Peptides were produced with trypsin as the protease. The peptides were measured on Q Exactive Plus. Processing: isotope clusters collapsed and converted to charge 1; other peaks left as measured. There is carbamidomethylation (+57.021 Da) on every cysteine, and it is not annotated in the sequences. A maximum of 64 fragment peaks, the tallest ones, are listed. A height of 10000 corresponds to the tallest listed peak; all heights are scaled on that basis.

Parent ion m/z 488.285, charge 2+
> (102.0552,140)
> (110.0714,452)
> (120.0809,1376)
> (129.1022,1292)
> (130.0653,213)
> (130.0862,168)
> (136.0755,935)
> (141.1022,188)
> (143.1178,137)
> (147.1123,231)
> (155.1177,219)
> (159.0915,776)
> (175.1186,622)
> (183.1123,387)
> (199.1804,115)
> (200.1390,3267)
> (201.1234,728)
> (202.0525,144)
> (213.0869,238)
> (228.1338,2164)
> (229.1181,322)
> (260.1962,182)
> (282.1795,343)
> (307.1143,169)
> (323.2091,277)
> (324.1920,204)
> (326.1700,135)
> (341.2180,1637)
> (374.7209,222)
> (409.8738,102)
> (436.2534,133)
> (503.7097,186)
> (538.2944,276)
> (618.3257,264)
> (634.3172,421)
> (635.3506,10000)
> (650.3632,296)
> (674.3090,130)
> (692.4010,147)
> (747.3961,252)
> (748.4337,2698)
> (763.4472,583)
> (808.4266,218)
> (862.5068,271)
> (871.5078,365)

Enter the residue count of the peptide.
Peptide length = 8 residues.

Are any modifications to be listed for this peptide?
The answer is no.

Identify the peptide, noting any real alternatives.
NLLPYSLR
Reliability: 95%

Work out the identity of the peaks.
m/z 635.3506: y5
m/z 200.1390: a2
m/z 748.4337: y6
m/z 228.1338: b2
m/z 341.2180: b3
m/z 136.0755: Imm-Y
m/z 201.1234: internal SL
m/z 175.1186: y1
m/z 183.1123: internal SL-H2O
m/z 323.2091: b3-H2O
m/z 538.2944: y4
m/z 618.3257: y5-NH3
m/z 374.7209: y6^2+
m/z 324.1920: b3-NH3